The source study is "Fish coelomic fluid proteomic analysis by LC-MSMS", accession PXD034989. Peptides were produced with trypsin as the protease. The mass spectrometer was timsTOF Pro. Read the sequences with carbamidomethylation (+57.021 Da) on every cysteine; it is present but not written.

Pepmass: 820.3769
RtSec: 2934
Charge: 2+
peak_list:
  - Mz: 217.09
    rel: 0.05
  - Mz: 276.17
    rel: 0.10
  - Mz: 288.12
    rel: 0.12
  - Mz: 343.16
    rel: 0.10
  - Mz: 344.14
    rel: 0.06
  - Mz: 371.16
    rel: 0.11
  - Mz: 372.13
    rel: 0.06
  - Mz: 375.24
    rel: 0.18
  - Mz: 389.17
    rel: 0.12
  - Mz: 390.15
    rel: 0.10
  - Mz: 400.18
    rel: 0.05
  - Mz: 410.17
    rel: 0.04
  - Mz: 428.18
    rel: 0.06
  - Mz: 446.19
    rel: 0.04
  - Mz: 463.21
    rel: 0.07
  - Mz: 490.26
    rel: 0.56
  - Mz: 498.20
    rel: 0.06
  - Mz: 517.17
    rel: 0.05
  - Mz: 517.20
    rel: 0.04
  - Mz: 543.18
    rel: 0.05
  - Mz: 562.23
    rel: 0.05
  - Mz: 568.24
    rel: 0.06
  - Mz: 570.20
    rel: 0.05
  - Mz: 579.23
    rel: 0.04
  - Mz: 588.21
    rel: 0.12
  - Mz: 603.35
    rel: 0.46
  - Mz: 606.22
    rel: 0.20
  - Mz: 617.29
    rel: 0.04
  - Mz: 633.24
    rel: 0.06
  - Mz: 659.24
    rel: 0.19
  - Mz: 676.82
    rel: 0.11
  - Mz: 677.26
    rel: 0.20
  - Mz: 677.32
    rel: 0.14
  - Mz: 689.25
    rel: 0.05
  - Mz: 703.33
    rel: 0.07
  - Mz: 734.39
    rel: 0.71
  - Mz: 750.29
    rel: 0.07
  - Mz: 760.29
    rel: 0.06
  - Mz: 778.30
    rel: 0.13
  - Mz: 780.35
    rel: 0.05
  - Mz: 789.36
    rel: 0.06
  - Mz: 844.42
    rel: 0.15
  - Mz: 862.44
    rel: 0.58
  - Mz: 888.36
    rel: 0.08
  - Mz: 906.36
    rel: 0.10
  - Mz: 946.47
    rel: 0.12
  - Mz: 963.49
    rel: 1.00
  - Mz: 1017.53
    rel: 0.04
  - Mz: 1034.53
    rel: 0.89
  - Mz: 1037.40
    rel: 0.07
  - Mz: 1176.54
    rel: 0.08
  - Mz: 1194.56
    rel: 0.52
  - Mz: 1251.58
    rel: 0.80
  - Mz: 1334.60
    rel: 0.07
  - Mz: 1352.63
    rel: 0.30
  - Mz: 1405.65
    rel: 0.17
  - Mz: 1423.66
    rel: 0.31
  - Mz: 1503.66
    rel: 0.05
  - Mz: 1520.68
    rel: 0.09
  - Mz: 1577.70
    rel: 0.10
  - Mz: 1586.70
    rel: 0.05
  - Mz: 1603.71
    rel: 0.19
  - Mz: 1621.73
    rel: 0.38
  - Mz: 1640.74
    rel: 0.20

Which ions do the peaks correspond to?
288.12 [b3]; 371.16 [b4-18]; 375.24 [y3]; 389.17 [b4]; 428.18 [b5-18]; 446.19 [b5]; 490.26 [y4]; 588.21 [b6-18]; 603.35 [y5]; 606.22 [b6]; 617.29 [y11-18^2]; 659.24 [b7-18]; 676.82 [y12^2]; 677.26 [b7]; 677.32 [y12^2 iso1]; 703.33 [y13-18^2]; 734.39 [y6]; 760.29 [b8-18]; 778.30 [b8]; 862.44 [y7]; 906.36 [b9]; 963.49 [y8]; 1034.53 [y9]; 1037.40 [b10]; 1176.54 [y10-18]; 1194.56 [y10]; 1251.58 [y11]; 1352.63 [y12]; 1405.65 [y13-18]; 1423.66 [y13]; 1520.68 [y14-18]

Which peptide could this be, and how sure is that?
TDATGCATQMIDVTR [99%]

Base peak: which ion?
The peak at m/z 963.49 comes from y8, that is, the last 8 residues (TQMIDVTR), charge 1+.

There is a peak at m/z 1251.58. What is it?
Ion y11 is the peak at m/z 1251.58: the last 11 residues (GCATQMIDVTR), charge 1+.